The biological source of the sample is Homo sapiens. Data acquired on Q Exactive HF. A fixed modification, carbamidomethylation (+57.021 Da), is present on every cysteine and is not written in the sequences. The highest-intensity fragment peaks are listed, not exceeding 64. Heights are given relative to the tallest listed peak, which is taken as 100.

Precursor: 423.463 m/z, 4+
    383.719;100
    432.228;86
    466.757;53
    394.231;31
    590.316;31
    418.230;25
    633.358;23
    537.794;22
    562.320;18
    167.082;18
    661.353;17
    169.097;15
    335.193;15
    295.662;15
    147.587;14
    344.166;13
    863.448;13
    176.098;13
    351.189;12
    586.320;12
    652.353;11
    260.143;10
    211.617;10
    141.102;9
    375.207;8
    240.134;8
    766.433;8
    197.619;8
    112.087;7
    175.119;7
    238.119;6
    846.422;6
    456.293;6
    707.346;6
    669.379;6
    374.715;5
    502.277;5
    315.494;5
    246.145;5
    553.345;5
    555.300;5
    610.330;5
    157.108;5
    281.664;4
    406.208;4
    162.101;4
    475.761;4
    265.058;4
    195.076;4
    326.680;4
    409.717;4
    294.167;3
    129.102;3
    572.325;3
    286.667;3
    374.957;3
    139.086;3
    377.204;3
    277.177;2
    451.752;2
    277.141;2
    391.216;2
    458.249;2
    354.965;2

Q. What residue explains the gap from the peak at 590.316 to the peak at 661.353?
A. Gap: 71.037 | Match: alanine (A) | Residue mass: 71.037

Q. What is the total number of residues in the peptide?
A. It has 16 residues.

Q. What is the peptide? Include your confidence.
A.
#1 RHGAPAAPS(+79.97)PPPRGSR (confidence 99%)

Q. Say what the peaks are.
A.
* 175.119 = y1
* 572.325 = y5
* 286.667 = y5(2+)
* 669.379 = y6
* 335.193 = y6(2+)
* 766.433 = y7
* 383.719 = y7(2+)
* 344.166 = y9(3+)
* 294.167 = b2
* 147.587 = b2(2+)
* 351.189 = b3
* 176.098 = b3(2+)
* 211.617 = b4(2+)
* 260.143 = b5(2+)
* 590.316 = b6
* 295.662 = b6(2+)
* 661.353 = b7
* 157.108 = y1-H2O
* 458.249 = y4-NH3
* 555.300 = y5-NH3
* 652.353 = y6-NH3
* 326.680 = y6-NH3(2+)
* 374.715 = y7-H2O(2+)
* 375.207 = y7-NH3(2+)
* 418.230 = y8-H3PO4(2+)
* 466.757 = y9-H3PO4(2+)
* 502.277 = y10-H3PO4(2+)
* 537.794 = y11-H3PO4(2+)
* 586.320 = y12-H3PO4(2+)
* 277.141 = b2-NH3
* 562.320 = a6
* 633.358 = a7
* 141.102 = AP-CO internal
* 169.097 = AP internal
* 240.134 = APA internal
* 265.058 = PS(+79.97) internal
* 112.087 = imm(R-NH3)

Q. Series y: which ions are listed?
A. y1, y5, y6, y7 and y9.

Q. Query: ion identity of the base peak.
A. mz=383.719; ion=y7(2+); description=the last 7 residues (PPPRGSR), charge 2+

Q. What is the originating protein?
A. TBC1 domain family member 10B (TBC1D10B, Q4KMP7), residues 14 to 29.